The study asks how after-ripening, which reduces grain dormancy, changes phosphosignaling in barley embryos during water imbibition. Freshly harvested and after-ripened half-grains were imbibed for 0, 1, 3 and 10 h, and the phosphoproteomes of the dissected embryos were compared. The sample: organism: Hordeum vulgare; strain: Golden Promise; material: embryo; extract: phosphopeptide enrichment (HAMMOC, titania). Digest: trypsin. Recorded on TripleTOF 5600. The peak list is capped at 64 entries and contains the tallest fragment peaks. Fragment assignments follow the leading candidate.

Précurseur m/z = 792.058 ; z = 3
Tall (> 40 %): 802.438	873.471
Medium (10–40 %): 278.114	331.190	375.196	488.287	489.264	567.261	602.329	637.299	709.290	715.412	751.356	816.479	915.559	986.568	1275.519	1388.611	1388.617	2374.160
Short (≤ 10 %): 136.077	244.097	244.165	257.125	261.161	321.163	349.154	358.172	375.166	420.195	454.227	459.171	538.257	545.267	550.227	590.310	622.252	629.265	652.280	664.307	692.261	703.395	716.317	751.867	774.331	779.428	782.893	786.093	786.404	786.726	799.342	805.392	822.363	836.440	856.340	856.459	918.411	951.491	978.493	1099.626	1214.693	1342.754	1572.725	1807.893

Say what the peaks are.
136.077: Y immonium, 257.125: internal NAA, 261.161: y2, 278.114: b2, 321.163: a3, 349.154: b3, 358.172: y3-NH3, 375.196: y3, 420.195: b4, 488.287: y4, 550.227: b5-NH3, 567.261: b5, 602.329: y5, 715.412: y6, 779.428: y14(2+), 786.404: precursor-NH3(3+), 799.342: b7-H2O, 802.438: y7, 856.459: y8-NH3, 873.471: y8, 918.411: b8, 986.568: y9, 1099.626: y10, 1214.693: y11, 1275.519: b11, 1342.754: y12, 1388.611: b12, 1572.725: b14, 1807.893: y16

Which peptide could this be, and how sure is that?
YNAAFSYTNQDLIASLNLNNK
Confidence: 0.99

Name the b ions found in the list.
b2, b3, b4, b5, b8, b11, b12 and b14.

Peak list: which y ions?
y2, y3, y4, y5, y6, y7, y8, y9, y10, y11, y12, y14 and y16.

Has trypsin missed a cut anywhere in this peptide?
There are none.

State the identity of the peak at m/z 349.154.
What appears at m/z 349.154 is b3, namely the first 3 residues (YNA), charge 1+.